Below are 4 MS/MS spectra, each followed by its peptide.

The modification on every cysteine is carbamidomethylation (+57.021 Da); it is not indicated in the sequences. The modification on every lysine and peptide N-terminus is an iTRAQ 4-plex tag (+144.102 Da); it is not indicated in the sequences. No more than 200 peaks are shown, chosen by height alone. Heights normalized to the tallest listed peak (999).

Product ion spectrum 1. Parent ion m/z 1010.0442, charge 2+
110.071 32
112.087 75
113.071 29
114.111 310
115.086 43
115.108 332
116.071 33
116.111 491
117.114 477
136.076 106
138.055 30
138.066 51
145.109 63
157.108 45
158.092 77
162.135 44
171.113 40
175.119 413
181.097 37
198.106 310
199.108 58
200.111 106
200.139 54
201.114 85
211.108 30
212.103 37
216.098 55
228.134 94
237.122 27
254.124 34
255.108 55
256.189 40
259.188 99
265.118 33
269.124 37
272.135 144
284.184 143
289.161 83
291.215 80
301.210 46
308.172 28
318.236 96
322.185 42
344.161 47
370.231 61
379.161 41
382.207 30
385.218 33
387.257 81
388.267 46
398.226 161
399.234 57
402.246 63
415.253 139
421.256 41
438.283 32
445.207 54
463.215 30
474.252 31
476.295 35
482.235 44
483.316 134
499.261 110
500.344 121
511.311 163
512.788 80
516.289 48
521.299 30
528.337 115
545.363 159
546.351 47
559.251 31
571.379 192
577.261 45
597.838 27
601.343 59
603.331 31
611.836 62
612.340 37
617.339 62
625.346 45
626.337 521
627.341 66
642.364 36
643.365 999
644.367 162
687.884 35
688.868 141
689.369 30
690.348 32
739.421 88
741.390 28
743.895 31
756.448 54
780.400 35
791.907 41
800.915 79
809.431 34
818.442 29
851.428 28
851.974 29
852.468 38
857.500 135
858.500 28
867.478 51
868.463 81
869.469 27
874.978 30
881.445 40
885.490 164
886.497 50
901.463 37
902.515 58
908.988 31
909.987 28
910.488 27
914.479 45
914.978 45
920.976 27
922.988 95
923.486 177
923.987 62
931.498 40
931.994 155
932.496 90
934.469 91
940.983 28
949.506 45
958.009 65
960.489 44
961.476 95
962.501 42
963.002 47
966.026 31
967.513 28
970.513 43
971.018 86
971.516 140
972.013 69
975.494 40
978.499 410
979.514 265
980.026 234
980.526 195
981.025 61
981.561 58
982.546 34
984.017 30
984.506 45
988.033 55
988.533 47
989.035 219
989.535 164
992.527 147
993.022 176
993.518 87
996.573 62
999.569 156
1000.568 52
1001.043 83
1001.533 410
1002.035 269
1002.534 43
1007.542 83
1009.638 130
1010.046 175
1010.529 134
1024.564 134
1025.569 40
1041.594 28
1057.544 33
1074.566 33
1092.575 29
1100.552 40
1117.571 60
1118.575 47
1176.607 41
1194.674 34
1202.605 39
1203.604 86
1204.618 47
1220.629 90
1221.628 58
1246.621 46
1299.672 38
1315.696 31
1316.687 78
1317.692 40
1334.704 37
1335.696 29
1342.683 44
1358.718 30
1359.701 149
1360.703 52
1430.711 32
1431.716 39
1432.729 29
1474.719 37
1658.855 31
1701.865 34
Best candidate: RNLDIERPTYTNLNR
Conf.: 99%
Not ruled out: none close
Calculated monoisotopic mass: 2018.0779 Da
Precursor neutral mass: 2018.074 Da
What each peak is: 112.087 Imm-R-NH3, 114.111 reporter, 115.108 reporter, 116.111 reporter, 117.114 reporter, 136.076 Imm-Y, 145.109 whole tag, 157.108 y1-H2O, 158.092 y1-NH3, 171.113 int PT-CO, 175.119 y1, 181.097 int PT-H2O, 199.108 int PT, 200.139 int NL-CO, 216.098 int TN, 228.134 int NL, 237.122 int TY-CO, 265.118 int TY, 272.135 y2-NH3, 289.161 y2, 301.210 b1, 379.161 int YTN, 385.218 y3-NH3, 387.257 a2, 398.226 b2-NH3, 399.234 int IER, 402.246 y3, 415.253 b2, 463.215 int PTYT, 499.261 y4-NH3, 500.344 a3, 511.311 b3-NH3, 512.788 b7-NH3 2+, 516.289 y4, 521.299 b7 2+, 528.337 b3, 577.261 int PTYTN, 611.836 b9-NH3 2+, 612.340 b9-NH3 2+ M+1, 617.339 y5, 626.337 b4-NH3, 627.341 b4-NH3 M+1, 643.365 b4, 644.367 b4 M+1, 688.868 y11 2+, 689.369 y11 2+ M+1, 690.348 int PTYTNL, 739.421 b5-NH3, 743.895 b11-NH3 2+, 756.448 b5, 780.400 y6, 800.915 b12-NH3 2+, 809.431 b12 2+, 851.428 y14-NH3 2+, 857.500 a6, 858.500 a6 M+1, 867.478 b6-H2O, 868.463 b6-NH3, 869.469 b6-NH3 M+1, 881.445 y7, 885.490 b6, 886.497 b6 M+1, 914.479 b14-NH3 2+, 914.978 b14-NH3 2+ M+1, 922.988 b14 2+, 923.486 b14 2+ M+1, 923.987 b14 2+ M+2, 960.489 y8-H2O, 961.476 y8-NH3, 978.499 y8, 1001.043 prec-H2O 2+, 1001.533 prec-NH3 2+, 1002.035 prec-NH3 2+ M+1, 1002.534 prec-NH3 2+ M+2, 1010.046 prec 2+, 1024.564 b7-NH3, 1025.569 b7-NH3 M+1, 1041.594 b7, 1117.571 y9-NH3, 1118.575 y9-NH3 M+1, 1246.621 y10-NH3, 1358.718 y11-H2O, 1359.701 y11-NH3, 1360.703 y11-NH3 M+1, 1474.719 y12-NH3, 1701.865 y14-NH3

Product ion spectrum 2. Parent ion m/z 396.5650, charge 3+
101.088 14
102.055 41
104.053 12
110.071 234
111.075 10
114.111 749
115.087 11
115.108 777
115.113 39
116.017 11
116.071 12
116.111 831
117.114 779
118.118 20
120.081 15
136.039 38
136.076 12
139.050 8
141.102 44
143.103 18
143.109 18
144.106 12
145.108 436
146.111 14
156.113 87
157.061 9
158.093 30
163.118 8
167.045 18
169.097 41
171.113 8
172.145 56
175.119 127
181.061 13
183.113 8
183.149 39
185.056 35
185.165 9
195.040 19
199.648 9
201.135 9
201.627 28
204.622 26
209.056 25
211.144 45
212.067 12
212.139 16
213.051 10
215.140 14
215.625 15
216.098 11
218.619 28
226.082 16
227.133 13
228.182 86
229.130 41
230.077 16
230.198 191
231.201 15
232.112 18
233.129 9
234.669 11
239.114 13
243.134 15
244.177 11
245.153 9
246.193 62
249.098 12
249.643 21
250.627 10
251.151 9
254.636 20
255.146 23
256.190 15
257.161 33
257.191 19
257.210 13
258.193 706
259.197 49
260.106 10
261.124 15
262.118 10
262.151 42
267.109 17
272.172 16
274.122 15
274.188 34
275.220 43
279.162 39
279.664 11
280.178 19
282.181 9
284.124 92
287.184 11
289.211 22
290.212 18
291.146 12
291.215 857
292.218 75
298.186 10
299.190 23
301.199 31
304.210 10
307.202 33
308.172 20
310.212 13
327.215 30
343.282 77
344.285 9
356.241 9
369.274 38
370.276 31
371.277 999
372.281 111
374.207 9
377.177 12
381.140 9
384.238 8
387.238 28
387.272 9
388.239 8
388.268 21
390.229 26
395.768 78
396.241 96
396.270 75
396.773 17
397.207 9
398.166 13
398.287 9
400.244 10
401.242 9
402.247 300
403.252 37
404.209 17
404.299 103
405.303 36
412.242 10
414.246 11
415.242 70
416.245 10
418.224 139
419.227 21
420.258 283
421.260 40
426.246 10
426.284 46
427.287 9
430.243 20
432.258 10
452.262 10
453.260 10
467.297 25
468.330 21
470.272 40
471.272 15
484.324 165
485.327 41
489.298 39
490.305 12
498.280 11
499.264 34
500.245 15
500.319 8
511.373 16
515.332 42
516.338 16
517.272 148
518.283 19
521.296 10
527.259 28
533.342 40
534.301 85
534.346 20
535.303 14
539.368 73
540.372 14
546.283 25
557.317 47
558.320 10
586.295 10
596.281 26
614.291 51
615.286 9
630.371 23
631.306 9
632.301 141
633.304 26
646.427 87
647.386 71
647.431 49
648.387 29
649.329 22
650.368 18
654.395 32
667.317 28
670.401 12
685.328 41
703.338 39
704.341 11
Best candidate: LIPADNEK
Conf.: 99%
Not ruled out: none close
Calculated monoisotopic mass: 1186.6801 Da
Precursor neutral mass: 1186.673 Da
What each peak is: 102.055 Imm-E, 114.111 reporter, 115.108 reporter, 115.113 reporter, 116.111 reporter, 117.114 reporter, 118.118 reporter M+1, 141.102 int PA-CO, 145.108 whole tag, 146.111 whole tag M+1, 169.097 int PA, 183.149 int IP-CO, 201.627 y2-H2O 2+, 211.144 int IP, 230.077 int DN, 230.198 a1, 231.201 a1 M+1, 258.193 b1, 259.197 b1 M+1, 274.188 y1-NH3, 282.181 int IPA, 284.124 int PAD, 291.215 y1, 292.218 y1 M+1, 343.282 a2, 344.285 a2 M+1, 371.277 b2, 372.281 b2 M+1, 397.207 int IPAD, 398.166 int PADN, 402.247 y2-H2O, 403.252 y2-H2O M+1, 420.258 y2, 421.260 y2 M+1, 468.330 b3, 511.373 a4, 517.272 y3-NH3, 534.301 y3, 535.303 y3 M+1, 539.368 b4, 540.372 b4 M+1, 632.301 y4-NH3, 633.304 y4-NH3 M+1, 649.329 y4, 654.395 b5, 703.338 y5-NH3, 704.341 y5-NH3 M+1

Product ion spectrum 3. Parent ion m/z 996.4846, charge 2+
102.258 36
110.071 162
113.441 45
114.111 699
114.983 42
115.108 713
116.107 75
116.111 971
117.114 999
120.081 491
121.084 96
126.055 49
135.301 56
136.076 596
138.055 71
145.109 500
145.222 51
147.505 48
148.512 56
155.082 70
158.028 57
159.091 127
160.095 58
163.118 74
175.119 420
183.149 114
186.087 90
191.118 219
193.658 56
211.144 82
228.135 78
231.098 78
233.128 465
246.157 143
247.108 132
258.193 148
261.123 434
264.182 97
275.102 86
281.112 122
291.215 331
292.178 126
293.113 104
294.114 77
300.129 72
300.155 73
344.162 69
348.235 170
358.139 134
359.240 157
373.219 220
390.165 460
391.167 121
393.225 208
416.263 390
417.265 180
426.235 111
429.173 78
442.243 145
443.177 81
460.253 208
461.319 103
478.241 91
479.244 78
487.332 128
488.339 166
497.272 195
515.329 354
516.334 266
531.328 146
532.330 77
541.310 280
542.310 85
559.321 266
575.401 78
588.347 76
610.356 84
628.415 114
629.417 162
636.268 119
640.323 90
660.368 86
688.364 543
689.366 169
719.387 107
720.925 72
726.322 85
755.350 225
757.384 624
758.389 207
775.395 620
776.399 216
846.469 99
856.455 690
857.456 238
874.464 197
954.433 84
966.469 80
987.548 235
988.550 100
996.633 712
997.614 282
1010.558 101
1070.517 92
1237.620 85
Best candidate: FYNADIAVVEMSDAFR
Conf.: 90%
Not ruled out: none close
Calculated monoisotopic mass: 1990.9580 Da
Precursor neutral mass: 1990.955 Da
What each peak is: 114.111 reporter, 115.108 reporter, 116.107 reporter, 116.111 reporter, 117.114 reporter, 120.081 Imm-F, 121.084 Imm-F M+1, 136.076 Imm-Y, 145.109 whole tag, 175.119 y1, 264.182 a1, 292.178 b1, 393.225 y3, 640.323 b4, 726.322 y6, 755.350 b5, 954.433 y8, 1237.620 y11

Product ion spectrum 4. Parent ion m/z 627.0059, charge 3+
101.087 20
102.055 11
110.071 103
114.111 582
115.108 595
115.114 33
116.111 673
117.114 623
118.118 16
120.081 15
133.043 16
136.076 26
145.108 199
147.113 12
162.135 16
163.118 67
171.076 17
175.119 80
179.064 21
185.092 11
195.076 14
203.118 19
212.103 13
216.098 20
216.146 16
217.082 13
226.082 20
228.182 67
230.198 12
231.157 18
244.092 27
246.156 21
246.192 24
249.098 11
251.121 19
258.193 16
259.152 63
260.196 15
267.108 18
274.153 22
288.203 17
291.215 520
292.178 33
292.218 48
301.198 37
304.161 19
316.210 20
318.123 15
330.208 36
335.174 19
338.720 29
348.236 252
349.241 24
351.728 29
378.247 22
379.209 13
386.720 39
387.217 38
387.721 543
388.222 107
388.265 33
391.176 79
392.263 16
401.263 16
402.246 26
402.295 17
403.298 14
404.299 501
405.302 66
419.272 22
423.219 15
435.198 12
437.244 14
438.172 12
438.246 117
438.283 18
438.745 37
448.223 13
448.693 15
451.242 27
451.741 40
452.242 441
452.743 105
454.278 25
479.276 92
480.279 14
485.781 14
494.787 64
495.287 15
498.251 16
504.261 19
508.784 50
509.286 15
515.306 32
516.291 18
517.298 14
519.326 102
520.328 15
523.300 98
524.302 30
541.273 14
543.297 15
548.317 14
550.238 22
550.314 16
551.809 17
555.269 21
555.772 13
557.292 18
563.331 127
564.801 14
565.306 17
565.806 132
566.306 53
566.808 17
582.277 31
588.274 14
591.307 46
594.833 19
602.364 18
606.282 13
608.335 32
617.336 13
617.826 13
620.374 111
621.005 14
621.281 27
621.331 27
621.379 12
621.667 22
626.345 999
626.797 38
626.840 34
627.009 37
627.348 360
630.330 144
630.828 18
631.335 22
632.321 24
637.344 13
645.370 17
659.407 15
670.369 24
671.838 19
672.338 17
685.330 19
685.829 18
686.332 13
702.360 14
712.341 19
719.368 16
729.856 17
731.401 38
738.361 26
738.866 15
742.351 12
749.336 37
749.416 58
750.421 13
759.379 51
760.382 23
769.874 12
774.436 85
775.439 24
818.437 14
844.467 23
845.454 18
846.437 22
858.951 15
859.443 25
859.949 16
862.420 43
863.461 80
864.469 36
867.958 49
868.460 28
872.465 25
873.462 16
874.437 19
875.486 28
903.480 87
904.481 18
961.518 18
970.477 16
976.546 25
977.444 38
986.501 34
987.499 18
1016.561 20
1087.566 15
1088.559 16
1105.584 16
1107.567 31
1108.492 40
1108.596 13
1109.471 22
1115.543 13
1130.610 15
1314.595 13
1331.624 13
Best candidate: NQKDEINETDLK
Conf.: 99%
Not ruled out: none close
Calculated monoisotopic mass: 1878.0060 Da
Precursor neutral mass: 1877.996 Da
What each peak is: 102.055 Imm-E, 114.111 reporter, 115.108 reporter, 115.114 reporter, 116.111 reporter, 117.114 reporter, 118.118 reporter M+1, 145.108 whole tag, 216.098 int NE-CO, 217.082 int TD, 226.082 int NE-H2O, 231.157 a1, 244.092 int NE, 259.152 b1, 291.215 y1, 292.218 y1 M+1, 330.208 b3 2+, 379.209 b4-NH3 2+, 387.721 b4 2+, 388.222 b4 2+ M+1, 401.263 int QK, 404.299 y2, 405.302 y2 M+1, 452.242 b5 2+, 452.743 b5 2+ M+1, 508.784 b6 2+, 509.286 b6 2+ M+1, 516.291 int QKD, 519.326 y3, 520.328 y3 M+1, 557.292 b7-NH3 2+, 565.806 b7 2+, 566.306 b7 2+ M+1, 566.808 b7 2+ M+2, 602.364 y4-H2O, 620.374 y4, 621.005 prec-H2O 3+, 621.331 prec-NH3 3+, 621.667 prec-NH3 3+ M+1, 627.009 prec 3+, 630.330 b8 2+, 630.828 b8 2+ M+1, 631.335 b8 2+ M+2, 659.407 b3, 729.856 b10-NH3 2+, 731.401 y5-H2O, 738.361 b10 2+, 738.866 b10 2+ M+1, 749.416 y5, 750.421 y5 M+1, 774.436 b4, 775.439 b4 M+1, 845.454 y6-H2O, 846.437 y6-NH3, 863.461 y6, 864.469 y6 M+1, 875.486 a5, 903.480 b5, 904.481 b5 M+1, 976.546 y7, 1016.561 b6, 1087.566 y8-H2O, 1088.559 y8-NH3, 1105.584 y8, 1130.610 b7

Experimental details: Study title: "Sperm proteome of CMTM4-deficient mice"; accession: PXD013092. The sample comes from Mus musculus. Sample conditions: material: sperm; itraq mix: Cmtm4 knockout and wild type. The proteins had been digested by trypsin. Tandem mass spectra were obtained on Q Exactive.